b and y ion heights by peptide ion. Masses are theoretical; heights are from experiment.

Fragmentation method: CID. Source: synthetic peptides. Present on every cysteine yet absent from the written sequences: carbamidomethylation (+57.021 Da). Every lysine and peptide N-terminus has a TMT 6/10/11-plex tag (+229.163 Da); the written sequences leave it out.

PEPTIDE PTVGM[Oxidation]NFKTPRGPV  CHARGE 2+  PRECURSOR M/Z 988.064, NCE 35
428.262	23	y(4)
525.314	88	y(5)
527.339	50	b(3)
584.361	23	b(4)
622.869	4	y(9)^2+
626.362	42	y(6)
675.386	8	b(8)^2+
724.898	8	y(11)^2+
725.910	12	b(9)^2+
731.396	8	b(5)
774.436	19	b(10)^2+
824.956	4	y(13)^2+
845.439	23	b(6)
852.487	100	b(11)^2+
880.998	23	b(12)^2+
929.524	46	b(13)^2+
1130.688	27	y(8)
1244.731	27	y(9)
1349.765	23	b(8)
1391.767	8	y(10)
1448.788	38	y(11)
1450.813	35	b(9)
1547.866	8	b(10)
1648.904	4	y(13)

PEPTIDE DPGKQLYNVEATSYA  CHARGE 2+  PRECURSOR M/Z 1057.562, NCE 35
345.197	40	b(1)
499.271	2	b(3)
512.235	3	y(5)
630.871	13	b(7)^2+
641.278	2	y(6)
687.893	19	b(8)^2+
737.427	45	b(9)^2+
740.346	1	y(7)
801.948	100	b(10)^2+
836.941	2	y(13)^2+
837.467	87	b(11)^2+
854.389	3	y(8)
856.529	7	b(4)
885.467	6	y(14)^2+
887.991	68	b(12)^2+
931.507	46	b(13)^2+
984.588	10	b(5)
1013.038	12	b(14)^2+
1017.452	7	y(9)
1097.672	9	b(6)
1130.536	4	y(10)
1258.595	8	y(11)
1260.735	13	b(7)
1374.778	7	b(8)
1473.847	7	b(9)
1602.889	3	b(10)
1673.926	2	b(11)
1769.927	31	y(14)

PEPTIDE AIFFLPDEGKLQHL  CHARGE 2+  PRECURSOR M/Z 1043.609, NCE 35
301.207	5	b(1)
414.291	18	b(2)
561.360	31	b(3)
633.356	2	y(9)^2+
689.898	1	y(10)^2+
708.428	63	b(4)
763.432	1	y(11)^2+
788.961	8	b(10)^2+
821.512	75	b(5)
836.967	2	y(12)^2+
845.503	11	b(11)^2+
867.561	3	y(5)
893.509	4	y(13)^2+
909.532	23	b(12)^2+
918.565	3	b(6)
924.583	18	y(6)
978.061	31	b(13)^2+
1033.592	10	b(7)
1053.625	25	y(7)
1162.635	8	b(8)
1168.652	4	y(8)
1219.656	2	b(9)
1265.705	100	y(9)
1378.789	21	y(10)
1525.858	14	y(11)
1576.914	2	b(10)
1672.926	14	y(12)
1689.998	2	b(11)
1786.010	4	y(13)
1818.057	2	b(12)

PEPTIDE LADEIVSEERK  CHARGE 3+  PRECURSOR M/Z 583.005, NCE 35
266.692	23	y(2)^2+
331.213	59	y(3)^2+
343.254	10	b(1)
376.276	26	y(1)
395.735	2	y(4)^2+
414.291	5	b(2)
439.251	3	y(5)^2+
488.785	5	y(6)^2+
529.318	61	b(3)
532.377	5	y(2)
545.327	61	y(7)^2+
609.848	100	y(8)^2+
658.361	50	b(4)
661.419	3	y(3)
667.362	16	y(9)^2+
686.370	16	b(10)^2+
702.880	51	y(10)^2+
771.445	39	b(5)
790.462	1	y(4)
870.513	14	b(6)
877.494	5	y(5)
957.545	5	b(7)
976.562	3	y(6)
1086.588	16	b(8)
1215.631	5	b(9)

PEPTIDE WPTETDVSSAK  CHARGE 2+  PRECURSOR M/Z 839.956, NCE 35
376.276	10	y(1)
416.250	44	b(1)
447.313	6	y(2)
534.345	8	y(3)
614.350	4	b(3)
621.377	15	y(4)
632.335	5	y(10)^2+
720.445	39	y(5)
743.393	12	b(4)
936.520	15	y(7)
959.467	32	b(6)
1058.536	6	b(7)
1065.562	6	y(8)
1145.568	3	b(8)
1166.610	4	y(9)
1232.600	2	b(9)
1263.663	100	y(10)
1303.637	5	b(10)

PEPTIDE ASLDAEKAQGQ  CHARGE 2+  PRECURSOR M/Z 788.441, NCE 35
301.207	10	b(1)
332.156	2	y(3)
388.239	16	b(2)
501.323	9	b(3)
538.283	2	y(8)^2+
587.348	30	b(7)^2+
594.825	1	y(9)^2+
616.350	90	b(4)
622.866	29	b(8)^2+
638.341	2	y(10)^2+
687.387	100	b(5)
715.406	89	b(10)^2+
760.451	46	y(5)
816.430	20	b(6)
889.494	8	y(6)
960.531	72	y(7)
1075.558	20	y(8)
1173.688	4	b(7)
1188.642	7	y(9)
1244.725	3	b(8)
1275.674	15	y(10)
1429.805	1	b(10)

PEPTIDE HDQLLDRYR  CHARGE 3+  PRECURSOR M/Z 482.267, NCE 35
169.595	3	y(2)^2+
175.119	28	y(1)
184.118	3	b(1)^2+
241.632	12	b(2)^2+
247.645	100	y(3)^2+
305.661	48	b(3)^2+
338.182	29	y(2)
361.701	21	y(5)^2+
367.229	45	b(1)
418.243	16	y(6)^2+
476.258	34	b(6)^2+
482.256	2	b(2)
494.283	26	y(3)
539.786	21	y(8)^2+
554.309	34	b(7)^2+
609.310	17	y(4)
610.315	29	b(3)
635.841	33	b(8)^2+
722.394	9	y(5)
723.399	17	b(4)
836.483	2	b(5)
951.510	28	b(6)

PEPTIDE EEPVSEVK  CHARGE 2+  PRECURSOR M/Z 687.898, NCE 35
359.213	27	b(1)
376.276	23	y(1)
444.274	1	y(6)^2+
475.344	28	y(2)
488.255	71	b(2)
585.308	5	b(3)
604.387	5	y(3)
691.419	3	y(4)
771.409	5	b(5)
790.487	3	y(5)
887.540	100	y(6)
900.451	23	b(6)
999.520	16	b(7)
1016.583	18	y(7)

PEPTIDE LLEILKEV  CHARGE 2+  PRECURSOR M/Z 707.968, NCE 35
343.254	14	b(1)
415.781	2	y(5)^2+
456.338	9	b(2)
480.302	2	y(6)^2+
536.844	3	y(7)^2+
585.381	61	b(3)
604.387	16	y(3)
649.428	100	b(7)^2+
698.465	23	b(4)
717.471	10	y(4)
811.549	5	b(5)
830.555	12	y(5)
959.597	12	y(6)
1072.682	26	y(7)
1168.807	2	b(6)